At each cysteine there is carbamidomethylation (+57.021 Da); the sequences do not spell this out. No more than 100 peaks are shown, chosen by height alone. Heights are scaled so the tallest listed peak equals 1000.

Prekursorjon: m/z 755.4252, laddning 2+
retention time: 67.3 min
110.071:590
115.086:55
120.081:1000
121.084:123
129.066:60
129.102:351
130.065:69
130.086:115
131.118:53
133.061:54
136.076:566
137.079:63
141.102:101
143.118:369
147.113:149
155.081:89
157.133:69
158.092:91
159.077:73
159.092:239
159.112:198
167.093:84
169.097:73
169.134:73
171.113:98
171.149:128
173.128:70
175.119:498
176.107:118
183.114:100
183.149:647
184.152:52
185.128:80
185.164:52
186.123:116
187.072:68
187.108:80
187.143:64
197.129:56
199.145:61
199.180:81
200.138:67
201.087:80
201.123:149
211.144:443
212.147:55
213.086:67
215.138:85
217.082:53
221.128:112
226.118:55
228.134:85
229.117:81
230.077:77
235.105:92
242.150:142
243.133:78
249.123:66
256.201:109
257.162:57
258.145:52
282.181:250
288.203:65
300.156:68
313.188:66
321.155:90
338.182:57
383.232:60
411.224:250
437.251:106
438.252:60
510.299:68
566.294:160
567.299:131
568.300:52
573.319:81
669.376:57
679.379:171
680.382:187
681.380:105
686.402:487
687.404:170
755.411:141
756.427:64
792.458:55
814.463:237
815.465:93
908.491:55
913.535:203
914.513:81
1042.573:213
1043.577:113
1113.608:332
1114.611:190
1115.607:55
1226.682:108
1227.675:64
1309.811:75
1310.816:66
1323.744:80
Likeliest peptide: SVPLAEVQPGMLLR 99%
Modifications: none | Chemical formula: C67H116N18O19S | Calculated monoisotopic mass: 1508.8385 Da | Error: -1.7 ppm | Intensity explained: 28% | Cleavages seen: 9 of 13 | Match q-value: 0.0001 | Taxon: Escherichia coli | Measured neutral mass: 1508.836 Da
Annotated peaks: y1-NH3 at 158.092 | a2 at 159.112 | b2-H2O at 169.097 | y1 at 175.119 | b2 at 187.108 | PLA internal at 282.181 | y2 at 288.203 | AEV internal at 300.156 | PLAE internal at 411.224 | y6-NH3 at 669.376 | y6 at 686.402 | y6 iso1 at 687.404 | y7 at 814.463 | y7 iso1 at 815.465 | y8 at 913.535 | y9 at 1042.573 | y9 iso1 at 1043.577 | y10 at 1113.608 | y10 iso1 at 1114.611 | y10 iso2 at 1115.607 | y11 at 1226.682 | y11 iso1 at 1227.675 | y12 at 1323.744

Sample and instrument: Source organism: Escherichia coli. Protein digestion was performed with trypsin. Peptides were fragmented with HCD and the spectra were recorded on Q Exactive.